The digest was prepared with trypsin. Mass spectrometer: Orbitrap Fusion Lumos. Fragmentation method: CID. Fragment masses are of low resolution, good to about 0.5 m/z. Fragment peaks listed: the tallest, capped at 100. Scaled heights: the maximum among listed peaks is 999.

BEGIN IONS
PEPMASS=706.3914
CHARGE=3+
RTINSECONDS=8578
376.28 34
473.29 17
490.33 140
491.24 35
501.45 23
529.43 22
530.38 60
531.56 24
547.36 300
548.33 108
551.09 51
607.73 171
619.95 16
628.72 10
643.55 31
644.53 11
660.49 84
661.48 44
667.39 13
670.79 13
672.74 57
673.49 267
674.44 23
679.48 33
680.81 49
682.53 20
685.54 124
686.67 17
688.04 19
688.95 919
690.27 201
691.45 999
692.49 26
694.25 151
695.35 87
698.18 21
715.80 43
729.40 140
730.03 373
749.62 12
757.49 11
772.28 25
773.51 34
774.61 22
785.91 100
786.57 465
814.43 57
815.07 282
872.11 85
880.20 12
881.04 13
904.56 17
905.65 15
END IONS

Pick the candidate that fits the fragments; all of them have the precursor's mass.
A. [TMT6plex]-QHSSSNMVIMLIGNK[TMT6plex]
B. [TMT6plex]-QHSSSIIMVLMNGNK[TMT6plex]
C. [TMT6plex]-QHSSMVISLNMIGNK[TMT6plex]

A, namely [TMT6plex]-QHSSSNMVIMLIGNK[TMT6plex]. For the b and y ions, the match counts are 14 for A, 8 for B and 9 for C.

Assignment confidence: almost certain
Peak assignments: 547.36 y3 | 607.73 b9^2 | 490.33 y2 | 729.40 b11^2 | 548.33 y3 iso1 | 785.91 b12^2 | 660.49 y4 | 530.38 y3-NH3 | 814.43 b13^2 | 661.48 y4 iso1 | 491.24 y2 iso1 | 773.51 y5 | 376.28 y1 | 531.56 y3-NH3 iso1 | 501.45 b7^2 | 774.61 y5 iso1 | 529.43 y3-H2O